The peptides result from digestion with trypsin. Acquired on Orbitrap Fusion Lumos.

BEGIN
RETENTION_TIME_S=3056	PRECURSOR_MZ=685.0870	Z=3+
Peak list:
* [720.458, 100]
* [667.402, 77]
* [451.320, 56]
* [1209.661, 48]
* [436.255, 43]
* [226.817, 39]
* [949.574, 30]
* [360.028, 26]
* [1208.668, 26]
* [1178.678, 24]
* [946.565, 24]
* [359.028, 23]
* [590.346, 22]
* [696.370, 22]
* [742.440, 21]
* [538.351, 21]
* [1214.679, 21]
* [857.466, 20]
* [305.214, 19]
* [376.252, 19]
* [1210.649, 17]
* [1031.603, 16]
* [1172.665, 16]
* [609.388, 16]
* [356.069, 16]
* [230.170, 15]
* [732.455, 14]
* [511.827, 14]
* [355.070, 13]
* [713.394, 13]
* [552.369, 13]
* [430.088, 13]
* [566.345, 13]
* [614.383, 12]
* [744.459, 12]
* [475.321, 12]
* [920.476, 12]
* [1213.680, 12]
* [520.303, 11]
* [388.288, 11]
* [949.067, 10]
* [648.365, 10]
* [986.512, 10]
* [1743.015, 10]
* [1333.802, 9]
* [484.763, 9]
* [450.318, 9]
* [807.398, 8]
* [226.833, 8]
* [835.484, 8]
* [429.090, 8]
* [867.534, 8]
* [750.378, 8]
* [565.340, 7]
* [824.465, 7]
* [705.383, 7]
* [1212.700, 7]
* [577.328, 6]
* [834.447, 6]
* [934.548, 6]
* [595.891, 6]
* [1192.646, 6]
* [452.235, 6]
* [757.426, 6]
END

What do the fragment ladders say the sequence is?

The precursor is at m/z 685.0870, its charge is 3+, and its neutral mass is 2052.239 Da.

Reading the y ions from the C-terminus, with water plus a proton (19.018) as the start:
y1 451.320: +432.302 = K(+304.21)
y2 552.369: +101.049 = T
y4 720.458: +168.089 = a mass that would fit A + P
y5 835.484: +115.026 = D
y6 934.548: +99.064 = V
y7 1031.603: +97.055 = P
Gap from the last y ion to MH+: 1021.64 = an unresolved gap

b-ion series, N-terminus onward, starting at 1.007 (a proton):
b1 376.252: +375.245 = A with the terminal +304.21
b2 475.321: +99.069 = V
b3 590.346: +115.025 = D
b? 1333.802: +743.456 = an unresolved gap

Joining the ladders at b 590.346 and y 1031.603: 432.30 = K(+304.21)

What the steps support is (+304.21)-AVDK(+304.21)PVD<168.089>TK(+304.21); they leave the rest open.

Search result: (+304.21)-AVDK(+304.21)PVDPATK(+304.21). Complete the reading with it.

168.089 Da is PA, whose residues add up to 168.090.
Its calculated mass is 2052.240 Da, and the precursor gives 2052.239.

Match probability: 0.99
Fragment matches:
305.21	intact tag
376.25	b1
451.32	y1
475.32	b2
511.83	b4²⁺
552.37	y2
590.35	b3
667.40	b7²⁺
720.46	y4
732.46	y8²⁺
742.44	b9-H2O²⁺
744.46	internal VDK(+304.21)P
835.48	y5
934.55	y6
1031.60	y7
1333.80	b7